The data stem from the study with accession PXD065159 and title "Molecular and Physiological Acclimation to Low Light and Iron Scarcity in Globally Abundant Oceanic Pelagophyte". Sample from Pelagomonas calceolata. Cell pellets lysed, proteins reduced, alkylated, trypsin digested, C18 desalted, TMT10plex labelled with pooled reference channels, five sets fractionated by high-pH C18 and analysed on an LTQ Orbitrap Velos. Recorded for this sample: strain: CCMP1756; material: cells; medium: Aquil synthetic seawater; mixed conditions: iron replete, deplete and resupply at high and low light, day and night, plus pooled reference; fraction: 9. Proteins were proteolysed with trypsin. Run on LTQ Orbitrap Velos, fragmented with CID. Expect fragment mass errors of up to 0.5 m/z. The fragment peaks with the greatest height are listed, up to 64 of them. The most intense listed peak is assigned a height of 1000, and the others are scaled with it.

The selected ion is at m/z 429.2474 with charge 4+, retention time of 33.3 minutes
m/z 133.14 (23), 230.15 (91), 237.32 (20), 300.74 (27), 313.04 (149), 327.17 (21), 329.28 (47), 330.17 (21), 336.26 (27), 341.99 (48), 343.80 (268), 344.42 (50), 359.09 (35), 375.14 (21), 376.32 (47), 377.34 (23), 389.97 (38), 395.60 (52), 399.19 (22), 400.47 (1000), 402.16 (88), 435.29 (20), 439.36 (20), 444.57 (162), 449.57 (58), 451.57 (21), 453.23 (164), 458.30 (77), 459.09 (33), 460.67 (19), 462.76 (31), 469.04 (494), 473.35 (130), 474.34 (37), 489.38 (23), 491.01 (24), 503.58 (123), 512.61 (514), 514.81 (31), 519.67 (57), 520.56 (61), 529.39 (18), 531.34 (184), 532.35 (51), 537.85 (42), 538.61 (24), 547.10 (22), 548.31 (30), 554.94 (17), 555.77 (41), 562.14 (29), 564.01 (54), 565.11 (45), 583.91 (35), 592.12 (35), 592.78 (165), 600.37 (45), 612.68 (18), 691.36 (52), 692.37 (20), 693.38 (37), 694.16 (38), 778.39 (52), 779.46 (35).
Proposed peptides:
#1 [TMT6plex]-VAMC[Carbamidomethyl]SHLGRPK[TMT6plex], 99%
Modifications: a TMT 6/10/11-plex tag on the N-terminus, carbamidomethylation on C4 and a TMT 6/10/11-plex tag on K11
Molecular formula: C68[13C]8H130N20[15N]2O18S2
Theoretical neutral mass: 1712.9584 Da
Bonds covered: 8 of 10
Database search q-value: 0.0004
From protein: Phosphoglycerate kinase (PCAL00307_LOCUS12617, A0A7S4E910)
Residues: 87-97
Neutral mass: 1712.960 Da
Order not fixed by the main ion series: A2-M3, G8-R9
Peak labels:
313.04  y6+++
329.28  b1+
343.80  y4++
376.32  y1+
400.47  y5++
458.30  b6++
469.04  y6++
473.35  y2+
474.34  y2+ 13C
503.58  y7-H2O++
512.61  y7++
514.81  b7++
531.34  b3+
532.35  b3+ 13C
592.78  y8++
691.36  b4+
692.37  b4+ 13C
693.38  y10++
778.39  b5+